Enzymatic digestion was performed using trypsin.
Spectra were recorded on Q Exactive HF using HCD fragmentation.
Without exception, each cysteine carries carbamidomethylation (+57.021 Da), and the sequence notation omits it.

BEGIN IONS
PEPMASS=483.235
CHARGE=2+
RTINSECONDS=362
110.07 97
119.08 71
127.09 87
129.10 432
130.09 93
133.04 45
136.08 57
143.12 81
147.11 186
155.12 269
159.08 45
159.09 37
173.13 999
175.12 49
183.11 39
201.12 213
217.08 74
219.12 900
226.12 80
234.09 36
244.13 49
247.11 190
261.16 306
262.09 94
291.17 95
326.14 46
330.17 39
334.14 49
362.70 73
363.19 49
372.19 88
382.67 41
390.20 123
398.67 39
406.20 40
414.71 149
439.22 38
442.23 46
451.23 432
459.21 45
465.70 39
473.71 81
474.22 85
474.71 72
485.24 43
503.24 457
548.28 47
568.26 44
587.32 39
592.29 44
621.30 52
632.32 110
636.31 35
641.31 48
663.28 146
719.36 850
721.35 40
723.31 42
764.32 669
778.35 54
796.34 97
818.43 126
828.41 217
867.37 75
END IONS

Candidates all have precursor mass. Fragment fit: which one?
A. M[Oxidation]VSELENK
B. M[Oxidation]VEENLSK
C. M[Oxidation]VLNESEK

A, i.e. M[Oxidation]VSELENK. Matched b and y ion counts: 8 for A, 4 for B and 5 for C.

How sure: 99%
Fragment matches:
| m/z | ion |
|---|---|
| 147.11 | y1 |
| 261.16 | y2 |
| 390.20 | y3 |
| 632.32 | y5 |
| 719.36 | y6 |
| 818.43 | y7 |
| 247.11 | b2 |
| 334.14 | b3 |
| 129.10 | y1-H2O |
| 130.09 | y1-NH3 |
| 244.13 | y2-NH3 |
| 372.19 | y3-H2O |
| 183.11 | b2-CH4SO |
| 641.31 | b6-CH4SO |
| 219.12 | a2 |
| 451.23 | precursor-CH4SO^2 |
| 330.17 | int SEL |
| 459.21 | int SELE |